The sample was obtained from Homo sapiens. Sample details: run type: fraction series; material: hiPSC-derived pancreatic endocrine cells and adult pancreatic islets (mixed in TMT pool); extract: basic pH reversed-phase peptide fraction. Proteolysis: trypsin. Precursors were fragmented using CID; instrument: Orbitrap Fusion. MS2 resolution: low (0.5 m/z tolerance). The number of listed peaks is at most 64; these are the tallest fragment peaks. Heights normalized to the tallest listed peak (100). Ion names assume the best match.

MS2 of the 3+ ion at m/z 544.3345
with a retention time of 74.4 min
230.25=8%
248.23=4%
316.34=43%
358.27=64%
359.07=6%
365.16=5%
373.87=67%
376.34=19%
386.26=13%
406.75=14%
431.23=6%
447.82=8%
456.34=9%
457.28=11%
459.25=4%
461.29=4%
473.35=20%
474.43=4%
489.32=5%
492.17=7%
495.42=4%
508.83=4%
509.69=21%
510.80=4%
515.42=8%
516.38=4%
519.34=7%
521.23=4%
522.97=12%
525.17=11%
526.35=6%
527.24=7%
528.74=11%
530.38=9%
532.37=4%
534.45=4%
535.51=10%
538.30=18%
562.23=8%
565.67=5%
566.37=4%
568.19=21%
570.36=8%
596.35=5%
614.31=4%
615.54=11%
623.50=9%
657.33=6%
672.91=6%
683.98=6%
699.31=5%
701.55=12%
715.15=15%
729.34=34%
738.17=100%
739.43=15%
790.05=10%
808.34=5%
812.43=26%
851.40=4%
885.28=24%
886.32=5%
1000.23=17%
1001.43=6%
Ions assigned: 532.37 is y(2); 316.34 is y(3)++; 373.87 is y(4)++; 431.23 is y(5)++; 623.50 is y(9)++; 672.91 is y(10)++; 457.28 is b(3); 570.36 is b(4); 657.33 is b(5); 885.28 is b(7); 358.27 is a(2); 729.34 is b(10)++ or y(4)-NH3; 538.30 is prec-H2O+++; 886.32 is b(7) iso1
Ranking:
1. [+229.1629]-GVALSLDDVK[+229.1629]R 99%
Intensity explained: 36%
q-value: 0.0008
Protein match: Acid-sensing ion channel 1 (ASIC1, P78348)
Protein positions: 483-493
Organism: Homo sapiens
Measured neutral mass: 1629.982 Da
Residues whose order the peaks leave open: K10-R11